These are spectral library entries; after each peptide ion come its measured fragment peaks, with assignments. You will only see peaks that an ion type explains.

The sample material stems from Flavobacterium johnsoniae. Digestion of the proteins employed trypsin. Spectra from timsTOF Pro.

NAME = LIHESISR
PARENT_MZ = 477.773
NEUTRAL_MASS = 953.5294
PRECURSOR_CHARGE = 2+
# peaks
346.224, 34 b3-H2O
462.270, 88 y4
573.295, 55 y5-H2O
591.310, 428 y5
728.372, 999 y6
841.455, 148 y7
Estimated probability: 99%

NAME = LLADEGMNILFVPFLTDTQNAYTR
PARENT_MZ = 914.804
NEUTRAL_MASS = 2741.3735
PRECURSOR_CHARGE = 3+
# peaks
439.227, 131 y3
510.263, 133 y4
624.310, 117 y5
675.336, 91 internal PFLTDT
705.337, 61 y12-NH3 2+
752.374, 54 y6
754.864, 59 y13-NH3 2+
844.390, 235 b8
853.416, 67 y7
951.429, 84 y8-NH3
957.471, 231 b9
968.448, 204 y8
1069.487, 162 y9
1070.558, 381 b10
1182.566, 84 y10
1200.600, 60 b11-NH3
1217.620, 270 b11
1316.682, 94 b12
1426.698, 999 y12
Estimated probability: 99%